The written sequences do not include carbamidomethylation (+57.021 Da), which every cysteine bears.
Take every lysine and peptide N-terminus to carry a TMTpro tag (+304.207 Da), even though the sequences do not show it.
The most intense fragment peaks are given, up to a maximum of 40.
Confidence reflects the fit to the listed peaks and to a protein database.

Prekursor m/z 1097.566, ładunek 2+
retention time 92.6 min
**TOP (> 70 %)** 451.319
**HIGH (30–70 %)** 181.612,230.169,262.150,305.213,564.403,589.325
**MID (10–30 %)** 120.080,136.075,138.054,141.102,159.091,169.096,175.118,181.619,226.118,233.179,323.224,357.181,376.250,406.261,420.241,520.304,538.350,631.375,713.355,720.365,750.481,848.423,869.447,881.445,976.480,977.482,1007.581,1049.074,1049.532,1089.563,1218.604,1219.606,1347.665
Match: TNS(ph)MQQLEQWIK
ID confidence: 99%
Mods: phosphorylation on S3
Elemental formula: C81[13C]14H155N20[15N]4O30PS
Calculated monoisotopic mass: 2193.1150 Da
Share of listed intensity explained: 50%
Cleavages seen: 6 of 11
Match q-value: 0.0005
From protein: Pleckstrin homology domain-containing family A member 5 (PLEKHA5, Q9HAU0)
Protein positions: 408-419
Protein's organism: Homo sapiens
Precursor neutral mass: 2193.117 Da
Residues the ladder does not order: S3-L7, E8-Q9
Labelled peaks:
159.09 → Imm-W
305.21 → intact tag
406.26 → b1+
451.32 → y1+
520.30 → b2+
564.40 → y2+
589.33 → b3-H3PO4+
720.37 → b4-H3PO4+
750.48 → y3+
848.42 → b5-H3PO4+
976.48 → b6-H3PO4+
977.48 → b6-H3PO4+ isotope
1007.58 → y5+
1089.56 → b7-H3PO4+
1218.60 → b8-H3PO4+
1219.61 → b8-H3PO4+ isotope

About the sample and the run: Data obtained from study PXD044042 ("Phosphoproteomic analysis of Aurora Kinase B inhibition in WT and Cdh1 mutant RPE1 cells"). Origin (species): Homo sapiens. The study asks how inhibition of Aurora kinase B with barasertib changes protein phosphorylation in wild-type and Cdh1 mutant RPE1 cells. Conditions were multiplexed with TMT16 labelling, and phosphopeptides were enriched and analysed; both runs hold the pooled labelled mix. Experimental condition: strain: RPE1; material: cells; tmt mix: wild type and Cdh1 mutant, barasertib and untreated. Peptides were produced with trypsin as the protease. Note that the data were acquired on Orbitrap Eclipse with HCD fragmentation.